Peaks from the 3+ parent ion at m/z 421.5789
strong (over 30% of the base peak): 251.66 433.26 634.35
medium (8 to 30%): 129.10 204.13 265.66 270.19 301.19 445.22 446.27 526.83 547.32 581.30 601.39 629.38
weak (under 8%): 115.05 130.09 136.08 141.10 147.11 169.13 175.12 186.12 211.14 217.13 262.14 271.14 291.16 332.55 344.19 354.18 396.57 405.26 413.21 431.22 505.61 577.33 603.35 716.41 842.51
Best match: LRYPVSTK[GG]GK (high, 99%)
Theoretical neutral mass: 1261.7143 Da | Precursor mass error: +0.5 ppm | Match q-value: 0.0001 | Protein's organism: Mus musculus | Order taken from the database: L1-R2
Peak identities:
- 433.26: b3
- 634.35: y5
- 446.27: y3
- 129.10: y1-H2O
- 270.19: b2
- 547.32: y4
- 629.38: b5
- 204.13: y2
- 265.66: b4++
- 601.39: a5
- 217.13: b3++
- 431.22: internal STK[GG]
- 136.08: Y immonium
- 405.26: a3
- 413.21: internal STK[GG]-H2O
- 147.11: y1
- 186.12: y2-H2O
- 344.19: internal TK[GG]
- 130.09: y1-NH3
- 716.41: b6

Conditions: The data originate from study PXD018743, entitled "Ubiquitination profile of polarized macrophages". organism=Mus musculus. Sample conditions: material: macrophages; treatment: vehicle (PBS); extract: K-ε-GG ubiquitin remnant peptide enrichment. Peptides were generated by digestion with trypsin. The measurements used Q Exactive as the mass spectrometer and HCD for fragmentation.